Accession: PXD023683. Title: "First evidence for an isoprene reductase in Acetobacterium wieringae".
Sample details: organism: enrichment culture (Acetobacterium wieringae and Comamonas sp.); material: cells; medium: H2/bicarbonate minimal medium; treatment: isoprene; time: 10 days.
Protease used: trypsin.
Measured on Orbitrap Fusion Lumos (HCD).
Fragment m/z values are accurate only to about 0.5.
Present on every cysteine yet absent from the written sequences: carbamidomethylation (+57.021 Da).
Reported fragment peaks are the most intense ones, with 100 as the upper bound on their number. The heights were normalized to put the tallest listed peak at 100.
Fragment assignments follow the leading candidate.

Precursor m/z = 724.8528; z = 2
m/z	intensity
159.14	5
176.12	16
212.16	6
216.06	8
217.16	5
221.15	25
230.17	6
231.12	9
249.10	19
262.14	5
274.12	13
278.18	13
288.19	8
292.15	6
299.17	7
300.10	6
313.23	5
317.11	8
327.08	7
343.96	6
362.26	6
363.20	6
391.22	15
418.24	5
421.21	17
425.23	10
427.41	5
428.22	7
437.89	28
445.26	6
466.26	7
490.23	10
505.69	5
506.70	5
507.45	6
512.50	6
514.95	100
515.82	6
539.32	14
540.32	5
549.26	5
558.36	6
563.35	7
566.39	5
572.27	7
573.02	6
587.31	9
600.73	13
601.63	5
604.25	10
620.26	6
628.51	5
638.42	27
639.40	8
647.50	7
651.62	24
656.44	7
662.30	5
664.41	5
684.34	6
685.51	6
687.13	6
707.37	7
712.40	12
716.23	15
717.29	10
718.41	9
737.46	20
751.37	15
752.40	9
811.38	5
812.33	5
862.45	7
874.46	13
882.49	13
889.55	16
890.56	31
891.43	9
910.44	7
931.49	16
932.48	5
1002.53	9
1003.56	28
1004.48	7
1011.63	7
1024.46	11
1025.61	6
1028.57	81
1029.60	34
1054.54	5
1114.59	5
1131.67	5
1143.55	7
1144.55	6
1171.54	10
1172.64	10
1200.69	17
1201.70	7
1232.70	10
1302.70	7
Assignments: 425.23 y3 +FMK | 539.32 y4 +N | 638.42 y5 +V | 737.46 y6 +V | 874.46 y7 +H | 437.89 y7²⁺ | 931.49 y8 +G | 466.26 y8²⁺ | 1028.57 y9 +P | 514.95 y9²⁺ | 572.27 y10²⁺ +D | 1200.69 y11 +G | 600.73 y11²⁺ | 249.10 b2 +FT | 421.21 b4 +GD | 712.40 b7 +PGH | 811.38 b8 +V | 910.44 b9 +V | 1024.46 b10 +N | 1171.54 b11 +F | 1302.70 b12 +M | 620.26 y5-H2O | 1011.63 y9-NH3 | 231.12 b2-H2O | 288.19 b3-H2O | 221.15 a2 | 490.23 a5 | 684.34 a7 | 882.49 a9 | 278.18 y2 or a3 | 540.32 y4 isotope | 639.40 y5 isotope | 932.48 y8 isotope | 1025.61 b10 isotope | 1029.60 y9 isotope | 1172.64 b11 isotope | 1201.70 y11 isotope
Suggested sequence: FTGDPGHVVNFMK (firm, 99%)
Modifications: none
Chemical formula: C66H97N17O18S
Calculated monoisotopic mass: 1447.6918 Da
Error: -0.5 ppm
Explained intensity: 54%
Bonds covered: 11 of 12
Neutral mass: 1447.691 Da
Residues the ladder does not order: F1-T2